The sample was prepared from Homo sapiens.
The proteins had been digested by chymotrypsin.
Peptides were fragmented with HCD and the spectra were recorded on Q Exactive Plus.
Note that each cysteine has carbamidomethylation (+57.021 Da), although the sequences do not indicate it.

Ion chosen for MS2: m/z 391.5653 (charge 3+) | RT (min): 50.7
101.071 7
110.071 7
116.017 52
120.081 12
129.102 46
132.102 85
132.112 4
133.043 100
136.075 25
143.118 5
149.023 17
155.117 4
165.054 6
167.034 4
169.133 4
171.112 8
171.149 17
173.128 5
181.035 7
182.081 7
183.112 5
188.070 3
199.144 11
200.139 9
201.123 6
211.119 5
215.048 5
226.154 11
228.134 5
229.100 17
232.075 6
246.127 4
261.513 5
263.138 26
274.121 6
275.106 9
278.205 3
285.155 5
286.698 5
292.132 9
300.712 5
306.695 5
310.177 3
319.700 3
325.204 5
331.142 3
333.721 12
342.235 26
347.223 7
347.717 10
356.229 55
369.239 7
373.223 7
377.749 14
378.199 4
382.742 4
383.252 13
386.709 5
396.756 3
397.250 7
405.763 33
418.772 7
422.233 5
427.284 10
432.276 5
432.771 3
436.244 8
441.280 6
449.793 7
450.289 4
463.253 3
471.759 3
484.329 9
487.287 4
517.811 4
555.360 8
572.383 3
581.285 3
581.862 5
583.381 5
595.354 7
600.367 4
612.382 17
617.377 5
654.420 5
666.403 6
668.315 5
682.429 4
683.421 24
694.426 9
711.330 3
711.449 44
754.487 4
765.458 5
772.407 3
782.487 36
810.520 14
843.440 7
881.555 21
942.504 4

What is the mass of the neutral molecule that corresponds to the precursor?
(m/z − 1.00728) × 3 = 1171.674 Da.

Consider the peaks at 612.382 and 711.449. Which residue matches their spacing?
The step is 99.067; valine (V) has residue mass 99.068 and matches it.

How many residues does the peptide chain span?
Number of residues: 11.

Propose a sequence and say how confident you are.
KAKGVQVVACL - confident

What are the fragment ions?
132.102 [y(1)] | 292.132 [y(2)] | 200.139 [b(2)] | 484.329 [b(5)] | 612.382 [b(6)] | 306.695 [b(6)++] | 711.449 [b(7)] | 356.229 [b(7)++] | 810.520 [b(8)] | 405.763 [b(8)++] | 881.555 [b(9)] | 441.280 [b(9)++] | 274.121 [y(2)-H2O] | 183.112 [b(2)-NH3] | 595.354 [b(6)-NH3] | 694.426 [b(7)-NH3] | 347.223 [b(7)-H2O++] | 347.717 [b(7)-NH3++] | 396.756 [b(8)-H2O++] | 397.250 [b(8)-NH3++] | 432.276 [b(9)-H2O++] | 432.771 [b(9)-NH3++] | 285.155 [internal GVQ] | 331.142 [internal VAC] | 101.071 [immonium Q] | 133.043 [immonium C(cam)]

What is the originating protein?
Peroxiredoxin-5, mitochondrial (PRDX5, P30044), residues 116 to 126.

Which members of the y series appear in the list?
y1 and y2.